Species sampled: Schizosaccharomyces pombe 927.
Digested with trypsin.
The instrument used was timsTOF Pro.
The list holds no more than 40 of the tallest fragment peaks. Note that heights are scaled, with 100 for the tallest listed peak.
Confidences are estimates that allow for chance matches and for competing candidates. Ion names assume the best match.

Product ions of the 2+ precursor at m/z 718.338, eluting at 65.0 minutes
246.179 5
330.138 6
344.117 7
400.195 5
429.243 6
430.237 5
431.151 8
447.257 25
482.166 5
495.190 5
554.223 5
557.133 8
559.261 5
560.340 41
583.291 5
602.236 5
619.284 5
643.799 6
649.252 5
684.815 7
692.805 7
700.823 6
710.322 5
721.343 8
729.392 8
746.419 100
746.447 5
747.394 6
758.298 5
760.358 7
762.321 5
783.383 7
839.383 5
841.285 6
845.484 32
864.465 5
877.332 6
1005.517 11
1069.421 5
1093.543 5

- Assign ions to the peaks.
  y2 +VK = 246.179 | y4 +NS = 447.257 | y5 +L = 560.340 | y6 +W = 746.419 | y7 +V = 845.484 | y8 +C(cam) = 1005.517 | b3 +DNN = 344.117 | b4 +S = 431.151 | y4-H2O = 429.243 | y6-NH3 = 729.392

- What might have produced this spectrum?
  DNNSC(cam)VWLNSVK [99%]

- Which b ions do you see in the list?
  b3 and b4.

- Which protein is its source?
  Uncharacterized zinc transporter P8A3.03 (SPAP8A3.03, Q9UT11), residues 113 to 124.